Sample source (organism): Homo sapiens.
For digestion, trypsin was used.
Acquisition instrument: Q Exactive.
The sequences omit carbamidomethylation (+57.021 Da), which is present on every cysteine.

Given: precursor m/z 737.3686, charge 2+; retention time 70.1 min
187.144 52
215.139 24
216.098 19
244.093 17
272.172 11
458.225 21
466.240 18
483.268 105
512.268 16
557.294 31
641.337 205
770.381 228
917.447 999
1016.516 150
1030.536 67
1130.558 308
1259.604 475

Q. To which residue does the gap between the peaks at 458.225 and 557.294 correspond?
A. Here the gap is 99.069, a match for valine (V) with its residue mass of 99.068.

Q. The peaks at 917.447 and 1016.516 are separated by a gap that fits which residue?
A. The match is valine (V): gap 99.069, residue mass 99.068.

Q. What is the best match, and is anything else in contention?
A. TIENVFESAPNPR (very strong, 99%)

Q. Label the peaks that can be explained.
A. {"187.144": "a2", "215.139": "b2", "216.098": "internal EN-CO", "244.093": "internal EN", "272.172": "y2", "458.225": "b4", "466.240": "y4-NH3", "483.268": "y4", "557.294": "b5", "641.337": "y6", "770.381": "y7", "917.447": "y8", "1016.516": "y9", "1130.558": "y10", "1259.604": "y11"}

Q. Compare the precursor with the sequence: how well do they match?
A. Error in ppm: -2.2 (calculated m/z 737.3703).

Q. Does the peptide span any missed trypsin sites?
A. Count: 0.

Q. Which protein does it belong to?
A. Collagen alpha-3(VI) chain (COL6A3, P12111), residues 2722 to 2734.